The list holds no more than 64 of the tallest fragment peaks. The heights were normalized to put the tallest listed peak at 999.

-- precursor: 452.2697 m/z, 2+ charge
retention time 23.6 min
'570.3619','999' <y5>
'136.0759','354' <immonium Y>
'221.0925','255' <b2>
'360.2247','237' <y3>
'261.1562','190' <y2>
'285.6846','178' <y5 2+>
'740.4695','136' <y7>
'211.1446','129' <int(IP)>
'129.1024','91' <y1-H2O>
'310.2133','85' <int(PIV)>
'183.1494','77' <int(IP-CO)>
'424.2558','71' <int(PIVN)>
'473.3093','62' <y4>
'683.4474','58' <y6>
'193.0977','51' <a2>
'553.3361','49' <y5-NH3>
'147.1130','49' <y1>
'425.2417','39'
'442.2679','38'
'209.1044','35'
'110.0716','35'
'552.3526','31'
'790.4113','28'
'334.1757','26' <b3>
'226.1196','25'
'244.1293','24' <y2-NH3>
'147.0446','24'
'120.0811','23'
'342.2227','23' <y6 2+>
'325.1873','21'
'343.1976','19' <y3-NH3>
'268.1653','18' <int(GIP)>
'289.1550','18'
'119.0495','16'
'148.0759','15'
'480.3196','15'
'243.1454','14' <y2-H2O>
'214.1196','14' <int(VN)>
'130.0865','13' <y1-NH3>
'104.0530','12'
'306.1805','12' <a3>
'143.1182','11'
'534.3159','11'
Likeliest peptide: YGIPIVNK
Certainty: 99%
Modifications: none | Calculated mass: 902.5226 Da | Bonds covered: 7 of 7 | Source protein: UPF0210 protein MMP1427 (MMP1427, Q6LXC5) | Location: 67-74 | Precursor neutral mass: 902.525 Da | Order not fixed by the main ion series: none

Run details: Species listed for the study: Nitratidesulfovibrio vulgaris str. Hildenborough and Methanococcus maripaludis S2. Conditions of this sample: treatment: monoculture; material: whole cells; medium: CCMA medium, anaerobic, 37 °C; time: stationary phase. For digestion, trypsin was used. Instrument used: Orbitrap Exploris 480. Fragmentation used: HCD.